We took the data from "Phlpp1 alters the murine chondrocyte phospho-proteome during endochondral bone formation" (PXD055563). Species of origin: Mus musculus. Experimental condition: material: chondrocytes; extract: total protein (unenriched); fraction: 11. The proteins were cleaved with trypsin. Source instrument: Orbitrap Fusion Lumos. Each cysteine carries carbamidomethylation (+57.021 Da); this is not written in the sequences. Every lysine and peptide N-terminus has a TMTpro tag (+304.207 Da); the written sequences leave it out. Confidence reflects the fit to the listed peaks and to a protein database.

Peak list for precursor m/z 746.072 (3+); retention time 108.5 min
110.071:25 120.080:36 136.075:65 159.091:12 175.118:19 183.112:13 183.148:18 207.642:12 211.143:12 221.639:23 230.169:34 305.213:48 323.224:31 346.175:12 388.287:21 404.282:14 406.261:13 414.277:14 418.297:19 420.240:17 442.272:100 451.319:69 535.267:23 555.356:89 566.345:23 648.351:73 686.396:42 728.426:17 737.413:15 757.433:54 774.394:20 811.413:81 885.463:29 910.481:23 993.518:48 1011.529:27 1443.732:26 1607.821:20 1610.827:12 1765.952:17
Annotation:
- y1, 451.319
- y2, 566.345
- y5, 885.463
- b1, 420.240
- b2, 535.267
- b3, 648.351
- b4, 811.413
- b5, 910.481
- b6, 1011.529
- b6-H2O, 993.518
- imm(F), 120.080
- imm(Y), 136.075
- intact tag, 305.213
Putative peptide: N[Deamidated]DIYVTLVQGDFDK
Reliability: firm
Close rivals: -
PTMs: deamidation on N1
Share of listed intensity explained: 44%
Bonds covered: 9 of 13
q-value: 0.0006
Source protein: Dedicator of cytokinesis protein 1 (Dock1, Q8BUR4)
Residues: 426-439
Measured neutral mass: 2235.194 Da